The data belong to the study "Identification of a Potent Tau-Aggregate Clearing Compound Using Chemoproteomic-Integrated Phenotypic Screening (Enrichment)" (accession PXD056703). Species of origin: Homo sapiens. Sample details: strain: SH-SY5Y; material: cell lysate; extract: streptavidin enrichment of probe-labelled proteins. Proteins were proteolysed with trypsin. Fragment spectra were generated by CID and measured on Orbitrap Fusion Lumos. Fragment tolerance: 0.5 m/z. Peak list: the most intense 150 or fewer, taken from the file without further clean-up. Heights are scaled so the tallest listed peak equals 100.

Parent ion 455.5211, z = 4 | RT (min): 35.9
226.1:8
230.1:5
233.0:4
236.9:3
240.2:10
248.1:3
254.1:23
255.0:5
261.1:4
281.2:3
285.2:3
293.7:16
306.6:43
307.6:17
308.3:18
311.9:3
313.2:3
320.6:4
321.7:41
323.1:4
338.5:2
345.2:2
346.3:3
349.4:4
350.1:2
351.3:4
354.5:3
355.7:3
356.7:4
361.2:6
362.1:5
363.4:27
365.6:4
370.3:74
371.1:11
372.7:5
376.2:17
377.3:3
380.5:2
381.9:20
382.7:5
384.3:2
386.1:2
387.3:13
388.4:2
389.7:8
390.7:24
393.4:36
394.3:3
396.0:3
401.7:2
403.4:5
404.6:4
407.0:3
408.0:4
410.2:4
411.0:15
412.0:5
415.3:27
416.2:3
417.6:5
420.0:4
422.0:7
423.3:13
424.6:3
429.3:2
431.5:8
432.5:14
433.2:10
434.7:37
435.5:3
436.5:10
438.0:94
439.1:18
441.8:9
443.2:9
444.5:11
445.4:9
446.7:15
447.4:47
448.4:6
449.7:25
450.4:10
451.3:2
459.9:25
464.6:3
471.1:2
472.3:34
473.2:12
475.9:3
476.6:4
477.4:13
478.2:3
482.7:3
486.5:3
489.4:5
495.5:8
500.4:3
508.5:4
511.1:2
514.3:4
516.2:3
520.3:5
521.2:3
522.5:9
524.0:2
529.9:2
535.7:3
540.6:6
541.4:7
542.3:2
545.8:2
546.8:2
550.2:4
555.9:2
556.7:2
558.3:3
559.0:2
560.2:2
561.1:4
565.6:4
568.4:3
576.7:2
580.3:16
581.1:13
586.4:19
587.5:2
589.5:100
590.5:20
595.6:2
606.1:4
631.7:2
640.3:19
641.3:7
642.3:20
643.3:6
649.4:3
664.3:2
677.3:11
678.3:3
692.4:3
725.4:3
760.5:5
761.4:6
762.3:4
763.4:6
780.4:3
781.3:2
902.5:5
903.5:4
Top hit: RPQPYPYPSK[TMT6plex]K[TMT6plex]
ID confidence: very high, 98%
PTMs: a TMT 6/10/11-plex tag on K10 and a TMT 6/10/11-plex tag on K11
Formula: C80[13C]8H137N19[15N]2O20
Explained intensity: 24%
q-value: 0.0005
Taxon: Homo sapiens
Peak labels:
226.1,a2
240.2,b4²⁺
254.1,b2
321.7,b5²⁺
370.3,b6²⁺
376.2,y1
377.3,y1 13C
393.4,y6³⁺
411.0,y3²⁺
589.5,y6²⁺
642.3,b5
643.3,b5 13C